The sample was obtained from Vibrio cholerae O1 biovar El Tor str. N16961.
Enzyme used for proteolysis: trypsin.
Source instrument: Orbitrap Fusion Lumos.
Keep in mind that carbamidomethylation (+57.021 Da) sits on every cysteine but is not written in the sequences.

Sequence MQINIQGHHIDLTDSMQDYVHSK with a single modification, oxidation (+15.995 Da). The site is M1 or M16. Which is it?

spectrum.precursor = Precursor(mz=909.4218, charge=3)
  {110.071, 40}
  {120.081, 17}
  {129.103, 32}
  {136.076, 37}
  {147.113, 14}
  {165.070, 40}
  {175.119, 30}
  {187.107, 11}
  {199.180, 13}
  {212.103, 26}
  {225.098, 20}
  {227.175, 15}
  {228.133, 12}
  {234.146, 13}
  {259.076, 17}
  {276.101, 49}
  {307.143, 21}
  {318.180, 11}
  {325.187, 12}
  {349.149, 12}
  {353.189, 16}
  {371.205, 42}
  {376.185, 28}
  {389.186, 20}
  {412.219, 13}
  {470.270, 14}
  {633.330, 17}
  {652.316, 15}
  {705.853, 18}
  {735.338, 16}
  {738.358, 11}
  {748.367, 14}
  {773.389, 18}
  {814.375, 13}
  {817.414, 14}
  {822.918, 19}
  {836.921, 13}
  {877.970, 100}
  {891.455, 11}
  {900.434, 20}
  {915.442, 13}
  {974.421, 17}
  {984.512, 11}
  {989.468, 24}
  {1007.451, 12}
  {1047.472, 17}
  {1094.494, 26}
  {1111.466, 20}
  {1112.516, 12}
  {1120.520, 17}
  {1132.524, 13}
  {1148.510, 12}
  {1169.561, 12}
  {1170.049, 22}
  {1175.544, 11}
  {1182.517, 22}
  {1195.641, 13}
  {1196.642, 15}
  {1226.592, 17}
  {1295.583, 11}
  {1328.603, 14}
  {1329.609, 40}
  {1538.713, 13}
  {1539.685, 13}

For b2 at 276.101, b3 at 389.186 and y9 at 1094.494, M1 gives a match and placement on M16 gives none. The site of modification is M1; the peptide is M[Oxidation]QINIQGHHIDLTDSMQDYVHSK.

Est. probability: 0.90
Peak labels:
  110.071 imm H
  129.103 y1-H2O
  136.076 imm Y
  147.113 y1
  212.103 b2-CH4SO
  234.146 y2
  259.076 b2-NH3
  276.101 b2
  325.187 b3-CH4SO
  353.189 y3-H2O
  371.205 y3
  389.186 b3
  470.270 y4
  633.330 y5
  652.316 b11^2
  748.367 y6
  989.468 y8-H2O
  1007.451 y8
  1047.472 b18^2
  1094.494 y9
  1112.516 y19^2
  1169.561 y20^2